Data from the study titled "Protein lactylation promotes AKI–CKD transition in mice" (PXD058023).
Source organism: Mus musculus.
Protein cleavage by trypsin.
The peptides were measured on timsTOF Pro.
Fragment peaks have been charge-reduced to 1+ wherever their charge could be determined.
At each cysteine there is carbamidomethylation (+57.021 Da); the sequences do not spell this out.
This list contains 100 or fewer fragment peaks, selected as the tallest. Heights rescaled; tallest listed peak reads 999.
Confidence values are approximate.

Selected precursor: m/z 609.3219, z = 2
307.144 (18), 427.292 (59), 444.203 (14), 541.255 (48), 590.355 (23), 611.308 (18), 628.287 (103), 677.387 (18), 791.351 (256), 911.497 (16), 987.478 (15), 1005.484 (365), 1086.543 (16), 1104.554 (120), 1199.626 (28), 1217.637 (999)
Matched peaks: precursor (1217.64) | y7 (1005.48) | y6 (791.35) | y8 (1104.55) | y5 (628.29) | b3 (427.29) | y4 (541.26) | b4 (590.36) | y2 (307.14) | b5 (677.39) | y8-H2O (1086.54) | b7 (911.50) | y7-H2O (987.48) | y3 (444.20)
Best match: IVK(+86.04)YSPHCK (strong)
Chemical formula: C55H88N14O15S; Monoisotopic mass: 1216.6274 Da; Precursor error: +1.5 ppm; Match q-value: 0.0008; Source protein: L-lactate dehydrogenase A chain (Ldha, P06151); Organism: Mus musculus; Termini: one end was not made by the enzyme; Order not fixed by the main ion series: C8-K9